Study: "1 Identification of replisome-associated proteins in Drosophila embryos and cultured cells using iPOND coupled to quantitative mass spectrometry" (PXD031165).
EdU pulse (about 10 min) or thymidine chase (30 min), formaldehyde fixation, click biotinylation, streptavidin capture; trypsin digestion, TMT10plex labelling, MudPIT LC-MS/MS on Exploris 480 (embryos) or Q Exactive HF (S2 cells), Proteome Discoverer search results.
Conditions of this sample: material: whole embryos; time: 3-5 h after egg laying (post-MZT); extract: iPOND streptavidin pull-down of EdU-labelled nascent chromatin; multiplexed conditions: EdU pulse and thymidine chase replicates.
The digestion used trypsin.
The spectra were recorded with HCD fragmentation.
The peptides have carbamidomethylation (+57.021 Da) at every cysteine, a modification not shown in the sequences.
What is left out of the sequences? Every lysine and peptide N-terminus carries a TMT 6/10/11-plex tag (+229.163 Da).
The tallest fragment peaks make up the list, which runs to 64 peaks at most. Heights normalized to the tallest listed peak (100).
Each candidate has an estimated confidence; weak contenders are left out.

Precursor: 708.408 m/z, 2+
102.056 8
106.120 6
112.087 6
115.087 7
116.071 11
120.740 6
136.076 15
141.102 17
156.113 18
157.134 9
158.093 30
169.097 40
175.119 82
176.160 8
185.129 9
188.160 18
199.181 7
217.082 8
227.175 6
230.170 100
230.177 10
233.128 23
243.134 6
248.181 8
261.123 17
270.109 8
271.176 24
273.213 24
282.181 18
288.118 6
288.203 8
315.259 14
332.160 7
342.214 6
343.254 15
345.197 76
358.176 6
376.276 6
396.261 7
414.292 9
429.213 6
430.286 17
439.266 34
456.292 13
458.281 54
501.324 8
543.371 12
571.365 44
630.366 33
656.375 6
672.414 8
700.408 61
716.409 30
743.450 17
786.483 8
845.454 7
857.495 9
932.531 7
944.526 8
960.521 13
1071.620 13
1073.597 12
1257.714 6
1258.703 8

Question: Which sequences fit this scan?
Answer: DLLEPYPALR
Estimated confidence: confident

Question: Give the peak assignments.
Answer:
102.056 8 E immonium
106.120 6 ?
112.087 6 R-NH3 immonium
115.087 7 ?
116.071 11 ?
120.740 6 ?
136.076 15 Y immonium
141.102 17 PA-CO internal
156.113 18 ?
157.134 9 AL-CO internal
158.093 30 y1-NH3
169.097 40 PA internal
175.119 82 y1
176.160 8 ?
185.129 9 AL internal
188.160 18 ?
199.181 7 LL-CO internal
217.082 8 ?
227.175 6 LL internal
230.170 100 tag ion
230.177 10 ?
233.128 23 PY-CO internal
243.134 6 LE internal
248.181 8 ?
261.123 17 PY internal
270.109 8 ?
271.176 24 y2-NH3
273.213 24 ?
282.181 18 PAL internal
288.118 6 ?
288.203 8 y2
315.259 14 ?
332.160 7 YPA internal
342.214 6 y3-NH3
343.254 15 ?
345.197 76 b1
358.176 6 PYP internal
376.276 6 ?
396.261 7 ?
414.292 9 ?
429.213 6 PYPA internal
430.286 17 a2
439.266 34 y4-NH3
456.292 13 y4
458.281 54 b2
501.324 8 ?
543.371 12 a3
571.365 44 b3
630.366 33 ?
656.375 6 ?
672.414 8 a4
700.408 61 b4
716.409 30 y6
743.450 17 ?
786.483 8 ?
845.454 7 y7
857.495 9 ?
932.531 7 a6
944.526 8 ?
960.521 13 b6
1071.620 13 y9
1073.597 12 ?
1257.714 6 ?
1258.703 8 ?

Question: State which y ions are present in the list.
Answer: y1, y2, y4, y6, y7 and y9.

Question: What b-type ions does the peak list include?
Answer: b1, b2, b3, b4 and b6.

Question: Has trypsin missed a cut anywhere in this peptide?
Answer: None present.